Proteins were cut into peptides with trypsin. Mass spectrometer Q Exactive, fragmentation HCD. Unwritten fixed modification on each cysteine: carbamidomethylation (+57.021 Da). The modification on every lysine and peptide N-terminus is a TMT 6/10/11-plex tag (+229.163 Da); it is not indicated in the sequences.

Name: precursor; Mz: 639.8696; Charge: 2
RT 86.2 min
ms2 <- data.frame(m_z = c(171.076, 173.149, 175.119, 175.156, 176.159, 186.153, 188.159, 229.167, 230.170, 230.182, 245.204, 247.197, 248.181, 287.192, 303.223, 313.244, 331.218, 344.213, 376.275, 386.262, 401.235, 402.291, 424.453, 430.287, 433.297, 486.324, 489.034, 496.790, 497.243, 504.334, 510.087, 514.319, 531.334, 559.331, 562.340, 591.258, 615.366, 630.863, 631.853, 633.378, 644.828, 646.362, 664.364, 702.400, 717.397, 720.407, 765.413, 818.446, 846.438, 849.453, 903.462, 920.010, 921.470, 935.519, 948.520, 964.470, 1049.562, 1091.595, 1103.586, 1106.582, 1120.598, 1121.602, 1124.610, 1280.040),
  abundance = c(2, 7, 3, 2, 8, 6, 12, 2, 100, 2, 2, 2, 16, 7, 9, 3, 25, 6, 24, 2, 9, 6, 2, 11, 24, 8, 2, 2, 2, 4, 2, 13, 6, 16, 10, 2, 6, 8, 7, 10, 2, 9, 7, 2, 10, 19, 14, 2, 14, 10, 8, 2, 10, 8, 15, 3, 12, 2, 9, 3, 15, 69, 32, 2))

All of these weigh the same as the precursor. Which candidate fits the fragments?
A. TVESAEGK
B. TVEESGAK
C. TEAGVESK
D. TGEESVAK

A = TVESAEGK. Tally of matched b and y ions: 14 for A, 9 for B, 4 for C and 4 for D.

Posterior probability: 0.99
Fragment assignments: whole tag 230.170; a1 303.223; b1 331.218; y1 376.275; a2 402.291; b2 430.287; y2 433.297; a3 531.334; b3 559.331; y3 562.340; y4-H2O 615.366; prec-H2O++ 630.863; y4 633.378; b4 646.362; y5-H2O 702.400; b5 717.397; y5 720.407; a6 818.446; b6 846.438; y6 849.453; b7 903.462; y7 948.520